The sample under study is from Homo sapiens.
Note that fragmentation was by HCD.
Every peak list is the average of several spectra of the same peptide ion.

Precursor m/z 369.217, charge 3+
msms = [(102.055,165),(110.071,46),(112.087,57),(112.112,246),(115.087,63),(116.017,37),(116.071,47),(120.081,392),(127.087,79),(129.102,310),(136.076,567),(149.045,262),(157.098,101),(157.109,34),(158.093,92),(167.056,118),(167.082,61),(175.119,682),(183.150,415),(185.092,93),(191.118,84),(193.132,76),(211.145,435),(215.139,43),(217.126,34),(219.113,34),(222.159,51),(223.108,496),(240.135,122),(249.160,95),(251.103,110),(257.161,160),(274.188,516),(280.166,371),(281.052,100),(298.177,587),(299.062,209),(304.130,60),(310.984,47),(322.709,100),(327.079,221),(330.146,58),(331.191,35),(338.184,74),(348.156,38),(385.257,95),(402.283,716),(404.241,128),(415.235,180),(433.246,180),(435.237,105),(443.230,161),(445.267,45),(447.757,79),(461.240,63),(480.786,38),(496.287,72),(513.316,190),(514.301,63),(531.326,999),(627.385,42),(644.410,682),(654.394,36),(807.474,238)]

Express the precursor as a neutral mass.
That works out to 1104.629 Da: (m/z − 1.00728) × 3.

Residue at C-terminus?
Arginine, i.e. R.

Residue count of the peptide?
Residue count: 9.

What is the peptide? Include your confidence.
  LANYLEKVR, 99%

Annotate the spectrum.
175.119 [y1], 274.188 [y2], 402.283 [y3], 531.326 [y4], 644.410 [y5], 322.709 [y5^2], 807.474 [y6], 404.241 [y6^2], 157.109 [y1-H2O], 158.093 [y1-NH3], 257.161 [y2-NH3], 385.257 [y3-NH3], 193.132 [y3-NH3^2], 513.316 [y4-H2O], 514.301 [y4-NH3], 627.385 [y5-NH3], 102.055 [imm. E], 112.087 [imm. R-NH3], 136.076 [imm. Y]

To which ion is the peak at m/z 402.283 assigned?
mz=402.283; ion=y3; description=the last 3 residues (KVR), charge 1+

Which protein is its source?
Keratin, type I cuticular Ha6 (KRT36, O76013), residues 104 to 112; number of other genes with the same peptide: 2.

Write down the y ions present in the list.
y1, y2, y3, y4, y5 and y6.